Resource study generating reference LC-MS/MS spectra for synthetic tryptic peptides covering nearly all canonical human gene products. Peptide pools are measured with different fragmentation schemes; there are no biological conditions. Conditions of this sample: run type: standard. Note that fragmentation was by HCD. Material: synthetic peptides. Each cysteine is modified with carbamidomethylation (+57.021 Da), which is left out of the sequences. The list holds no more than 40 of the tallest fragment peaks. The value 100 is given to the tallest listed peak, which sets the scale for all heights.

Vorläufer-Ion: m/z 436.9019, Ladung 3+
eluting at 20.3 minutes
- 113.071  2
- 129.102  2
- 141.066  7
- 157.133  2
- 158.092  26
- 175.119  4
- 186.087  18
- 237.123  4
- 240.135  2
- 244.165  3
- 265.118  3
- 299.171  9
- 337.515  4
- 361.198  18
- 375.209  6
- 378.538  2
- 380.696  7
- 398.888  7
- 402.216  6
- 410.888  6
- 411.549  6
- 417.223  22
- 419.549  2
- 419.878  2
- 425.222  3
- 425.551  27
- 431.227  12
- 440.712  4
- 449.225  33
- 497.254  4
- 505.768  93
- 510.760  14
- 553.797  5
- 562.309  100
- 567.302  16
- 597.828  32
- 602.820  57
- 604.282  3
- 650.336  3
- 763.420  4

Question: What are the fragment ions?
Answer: 175.119 y1+; 361.198 y2+; 604.282 y4+; 380.696 y5++; 449.225 y6++; 505.768 y7++; 337.515 y7+++; 562.309 y8++; 375.209 y8+++; 597.828 y9++; 398.888 y9+++; 186.087 b2+; 299.171 b3+; 440.712 y6-NH3++; 497.254 y7-NH3++; 553.797 y8-NH3++; 158.092 a2+; 431.227 precursor-NH3+++

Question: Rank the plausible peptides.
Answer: NAILHRNEWR 0.99